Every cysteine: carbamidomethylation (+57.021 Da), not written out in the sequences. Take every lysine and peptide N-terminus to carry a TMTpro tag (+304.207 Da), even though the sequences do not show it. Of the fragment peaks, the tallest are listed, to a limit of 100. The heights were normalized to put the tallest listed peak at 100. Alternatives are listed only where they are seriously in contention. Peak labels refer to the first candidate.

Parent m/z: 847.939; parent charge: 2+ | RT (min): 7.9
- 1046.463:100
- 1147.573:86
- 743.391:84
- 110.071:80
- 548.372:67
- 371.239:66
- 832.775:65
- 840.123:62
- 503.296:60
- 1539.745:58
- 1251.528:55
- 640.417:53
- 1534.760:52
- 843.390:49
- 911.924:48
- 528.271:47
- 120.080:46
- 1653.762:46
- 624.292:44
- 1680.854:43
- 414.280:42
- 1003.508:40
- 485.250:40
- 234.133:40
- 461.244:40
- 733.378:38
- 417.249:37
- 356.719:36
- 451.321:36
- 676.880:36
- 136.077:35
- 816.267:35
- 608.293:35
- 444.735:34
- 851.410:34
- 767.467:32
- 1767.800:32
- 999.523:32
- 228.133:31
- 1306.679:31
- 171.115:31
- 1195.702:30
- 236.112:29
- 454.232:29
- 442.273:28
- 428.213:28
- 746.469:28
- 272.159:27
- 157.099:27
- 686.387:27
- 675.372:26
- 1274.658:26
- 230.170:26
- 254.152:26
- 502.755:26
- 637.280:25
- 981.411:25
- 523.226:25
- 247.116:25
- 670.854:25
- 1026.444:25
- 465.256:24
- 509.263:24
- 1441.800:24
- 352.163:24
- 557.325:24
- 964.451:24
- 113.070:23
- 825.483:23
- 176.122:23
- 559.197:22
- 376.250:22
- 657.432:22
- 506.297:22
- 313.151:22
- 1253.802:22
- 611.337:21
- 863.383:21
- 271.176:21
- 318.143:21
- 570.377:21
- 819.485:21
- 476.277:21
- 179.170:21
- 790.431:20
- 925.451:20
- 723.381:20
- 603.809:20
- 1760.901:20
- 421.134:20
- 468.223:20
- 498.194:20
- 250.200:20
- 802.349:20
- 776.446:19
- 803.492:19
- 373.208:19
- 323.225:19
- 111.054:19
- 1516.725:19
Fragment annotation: 461.244 [y(4)+], 468.223 [y(8)++], 1147.573 [y(10)+], 376.250 [b(1)+]
Candidate: AGDVIEVMDATNR
Probability correct: 90%
PTMs: only the fixed ones | Molecular formula: C64[13C]7H120N18[15N]2O25S | Calculated mass: 1693.8630 Da | Share of listed intensity explained: 5% | Taxon: Homo sapiens | Observed mass: 1693.863 Da | Order not shown by the fragments: G2-D3, V4-I5, E6-D9, A10-R13

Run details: Organism(s): Homo sapiens. Recorded for this sample: run type: fraction series; material: spinal cord tissue; extract: high-pH reversed-phase peptide fraction; fraction: 54. Enzyme: trypsin. Fragmentation by HCD; spectra measured on Orbitrap Astral.